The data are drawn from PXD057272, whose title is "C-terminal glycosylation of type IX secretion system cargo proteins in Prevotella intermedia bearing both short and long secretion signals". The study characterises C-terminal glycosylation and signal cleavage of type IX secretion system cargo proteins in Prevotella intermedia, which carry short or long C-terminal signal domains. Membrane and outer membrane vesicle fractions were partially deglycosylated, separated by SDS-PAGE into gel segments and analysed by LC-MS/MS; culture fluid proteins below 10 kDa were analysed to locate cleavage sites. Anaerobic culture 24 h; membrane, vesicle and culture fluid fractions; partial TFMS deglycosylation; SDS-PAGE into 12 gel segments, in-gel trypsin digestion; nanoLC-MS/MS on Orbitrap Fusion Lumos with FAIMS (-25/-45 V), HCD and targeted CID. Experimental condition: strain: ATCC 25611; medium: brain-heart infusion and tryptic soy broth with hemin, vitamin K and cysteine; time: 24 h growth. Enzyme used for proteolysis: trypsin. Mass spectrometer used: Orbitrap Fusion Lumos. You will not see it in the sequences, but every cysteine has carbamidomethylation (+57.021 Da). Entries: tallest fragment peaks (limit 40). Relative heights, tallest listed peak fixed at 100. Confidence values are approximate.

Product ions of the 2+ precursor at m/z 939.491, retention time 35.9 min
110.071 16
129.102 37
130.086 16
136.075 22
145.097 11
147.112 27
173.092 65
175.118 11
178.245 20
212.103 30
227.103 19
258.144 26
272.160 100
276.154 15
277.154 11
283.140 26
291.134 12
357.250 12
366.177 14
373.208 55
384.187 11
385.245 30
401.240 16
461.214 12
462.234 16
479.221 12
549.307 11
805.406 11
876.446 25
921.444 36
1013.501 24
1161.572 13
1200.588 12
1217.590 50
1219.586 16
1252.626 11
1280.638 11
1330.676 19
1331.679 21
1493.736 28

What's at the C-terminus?
Residue: lysine (K).

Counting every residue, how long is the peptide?
17 residues long.

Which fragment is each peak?
y(1) (147.112) | y(2) (276.154) | y(7) (805.406) | y(8) (876.446) | y(9) (1013.501) | y(11) (1217.590) | y(12) (1330.676) | y(13) (1493.736) | b(2) (173.092) | b(3) (272.160) | b(4) (385.245) | y(1)-H2O (129.102) | y(1)-NH3 (130.086) | y(2)-H2O (258.144) | a(2) (145.097) | a(4) (357.250) | int IY (277.154) | H immonium (110.071) | Y immonium (136.075) | y(12) iso1 (1331.679)

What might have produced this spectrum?
TAVIYIGFHANTTNVEK
Reliability: almost certain
Could also be: none in contention